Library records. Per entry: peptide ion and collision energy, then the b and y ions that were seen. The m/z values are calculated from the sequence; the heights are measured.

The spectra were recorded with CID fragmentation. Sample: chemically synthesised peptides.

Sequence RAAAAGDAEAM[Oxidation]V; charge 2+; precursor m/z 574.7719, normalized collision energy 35
228.146	1	b2
265.122	11	y2
299.183	2	b3
307.156	1	b7++
336.159	9	y3
342.675	1	b8++
370.220	4	b4
407.196	3	b9++
441.257	5	b5
442.715	18	b10++
465.201	2	y4
498.278	3	b6
516.232	100	b11++
536.238	3	y5
613.305	6	b7
651.265	1	y6
684.342	8	b8
708.287	4	y7
779.324	4	y8
813.385	21	b9
850.361	2	y9
884.422	33	b10
921.398	1	y10
992.435	1	y11
1031.458	3	b11

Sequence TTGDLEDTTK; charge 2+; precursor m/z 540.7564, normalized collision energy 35
203.103	17	b2
248.160	1	y2
260.124	1	b3
297.142	1	y5++
349.208	4	y3
353.685	1	y6++
375.151	5	b4
411.198	1	y7++
439.709	1	y8++
464.235	7	y4
488.235	5	b5
490.233	9	y9++
593.278	16	y5
617.278	3	b6
706.362	14	y6
732.305	3	b7
821.389	7	y7
833.352	1	b8
878.410	100	y8
934.400	1	b9
979.458	2	y9

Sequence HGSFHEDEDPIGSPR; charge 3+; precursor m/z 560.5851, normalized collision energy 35
175.119	1	y1
195.088	1	b2
215.098	1	b4++
265.158	1	y5++
272.172	2	y2
282.120	1	b3
283.627	5	b5++
313.685	12	y6++
348.148	7	b6++
359.204	2	y3
371.198	1	y7++
405.662	12	b7++
416.225	20	y4
429.188	3	b4
470.183	9	b8++
493.233	1	y9++
527.697	100	b9++
529.309	8	y5
566.247	3	b5
576.223	8	b10++
626.284	60	y11++
626.362	60	y6
632.765	4	b11++
661.276	2	b12++
695.290	2	b6
699.818	1	y12++
704.792	2	b13++
741.389	7	y7
743.334	2	y13++
753.318	1	b14++
771.845	7	y14++
810.317	1	b7
870.432	4	y8
939.359	1	b8
985.458	4	y9
1054.386	8	b9
1114.501	1	y10
1151.439	1	b10

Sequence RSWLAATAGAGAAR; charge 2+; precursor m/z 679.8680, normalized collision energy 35
244.140	5	b2
246.156	3	y2
287.159	2	y7++
317.193	5	y3
373.201	3	y9++
374.215	10	y4
393.716	5	b7++
429.235	7	b8++
430.220	10	b3
445.252	9	y5
457.746	26	b9++
465.262	4	y11++
493.264	11	b10++
502.273	27	y6
521.775	27	b11++
543.304	23	b4
557.294	15	b12++
558.301	7	y12++
573.310	42	y7
601.817	8	y13++
614.341	40	b5
674.358	17	y8
685.378	21	b6
745.395	50	y9
786.426	27	b7
816.432	69	y10
857.463	30	b8
914.484	30	b9
929.516	40	y11
985.521	31	b10
1042.543	30	b11
1113.580	38	b12
1115.596	68	y12
1184.617	77	b13
1202.628	100	y13

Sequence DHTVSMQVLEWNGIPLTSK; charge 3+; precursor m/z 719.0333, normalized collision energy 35
224.642	1	y4++
227.108	1	b4++
234.145	2	y2
253.093	1	b2
273.168	1	y5++
335.193	4	y3
336.145	2	b6++
358.221	1	y7++
400.174	2	b7++
415.243	1	y8++
448.277	1	y4
449.708	3	b8++
453.209	2	b4
506.250	9	b9++
508.282	6	y9++
545.329	100	y5
570.771	11	b10++
629.346	4	y11++
658.413	8	y6
663.811	9	b11++
671.282	6	b6
678.880	2	y12++
749.343	17	b13++
799.340	4	b7
805.885	68	b14++
808.429	4	y14++
829.478	11	y8
854.412	3	b15++
898.409	10	b8
901.479	2	y16++
961.477	14	b17++
1004.993	4	b18++
1011.493	5	b9
1015.557	13	y9
1020.533	1	y18++
1140.535	12	b10
1144.600	4	y10
1257.684	1	y11
1326.615	1	b11
1610.763	1	b14

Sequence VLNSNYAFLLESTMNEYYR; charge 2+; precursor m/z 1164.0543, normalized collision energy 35
338.182	3	y2
414.235	1	b4
501.246	14	y3
528.278	2	b5
596.751	2	y9++
630.288	13	y4
653.293	4	y10++
691.341	11	b6
709.835	2	y11++
744.331	33	y5
762.378	8	b7
783.369	1	y12++
818.887	1	y13++
875.372	44	y6
900.419	4	y14++
909.446	11	b8
957.441	4	y15++
976.419	36	y7
1022.531	29	b9
1057.978	8	y17++
1063.451	90	y8
1114.520	2	y18++
1135.615	43	b10
1192.494	100	y9
1264.657	34	b11
1305.578	89	y10
1351.689	6	b12
1418.662	72	y11
1452.737	5	b13
1565.730	59	y12
1583.777	9	b14
1636.768	38	y13
1697.820	5	b15
1799.831	12	y14
1826.863	11	b16
1913.874	8	y15
1989.926	3	b17

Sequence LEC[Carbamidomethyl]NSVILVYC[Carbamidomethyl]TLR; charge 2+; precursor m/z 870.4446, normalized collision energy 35
288.203	1	y2
389.251	2	y3
403.165	4	b3
517.208	2	b4
519.294	1	y8++
549.281	28	y4
604.240	5	b5
612.344	1	y10++
669.366	2	y11++
703.308	18	b6
712.345	100	y5
749.381	14	y12++
811.413	38	y6
813.903	2	y13++
816.392	19	b7
924.497	57	y7
929.476	12	b8
1028.544	34	b9
1037.581	67	y8
1136.650	13	y9
1191.608	11	b10
1223.682	6	y10
1337.725	5	y11
1351.638	2	b11
1452.686	1	b12
1497.755	2	y12
1565.770	2	b13